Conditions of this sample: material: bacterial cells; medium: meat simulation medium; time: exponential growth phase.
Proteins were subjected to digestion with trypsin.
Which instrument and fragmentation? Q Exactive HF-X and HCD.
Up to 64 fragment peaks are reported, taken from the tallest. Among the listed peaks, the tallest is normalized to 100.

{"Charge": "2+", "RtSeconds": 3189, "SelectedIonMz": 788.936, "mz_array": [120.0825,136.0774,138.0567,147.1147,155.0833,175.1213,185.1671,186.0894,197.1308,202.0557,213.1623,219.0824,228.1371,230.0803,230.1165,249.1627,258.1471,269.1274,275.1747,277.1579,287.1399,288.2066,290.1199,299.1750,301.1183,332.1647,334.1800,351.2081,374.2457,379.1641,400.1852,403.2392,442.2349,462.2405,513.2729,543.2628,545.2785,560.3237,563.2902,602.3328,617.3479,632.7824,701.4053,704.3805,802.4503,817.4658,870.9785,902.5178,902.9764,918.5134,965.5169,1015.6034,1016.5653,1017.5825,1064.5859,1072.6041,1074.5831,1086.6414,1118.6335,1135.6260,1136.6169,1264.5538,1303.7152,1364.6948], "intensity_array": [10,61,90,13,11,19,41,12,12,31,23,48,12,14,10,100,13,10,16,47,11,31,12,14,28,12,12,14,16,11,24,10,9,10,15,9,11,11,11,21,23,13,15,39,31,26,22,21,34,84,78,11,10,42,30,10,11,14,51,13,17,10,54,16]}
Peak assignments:
| m/z | ion |
|---|---|
| 136.0774 | Imm-Y |
| 175.1213 | y1+ |
| 185.1671 | a2+ |
| 213.1623 | b2+ |
| 288.2066 | y2+ |
| 299.1750 | VAQ internal |
| 301.1183 | NDA internal |
| 334.1800 | AVY internal |
| 400.1852 | VNDA internal |
| 403.2392 | y3+ |
| 442.2349 | b4+ |
| 513.2729 | b5+ |
| 602.3328 | y5+ |
| 701.4053 | y6+ |
| 802.4503 | y7+ |
| 965.5169 | y8+ |
| 1064.5859 | y9+ |
| 1135.6260 | y10+ |
| 1364.6948 | y12+ |
ID: IVNDAVYTVAQDLR - 0.90
PTMs: none | Chemical formula: C69H113N19O23 | Intensity explained: 31% | Backbone bonds with an ion: 10 of 13 | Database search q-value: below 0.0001 | Precursor neutral mass: 1575.857 Da | Stretches of unproven order: I1-V2, N3-D4, A10-Q11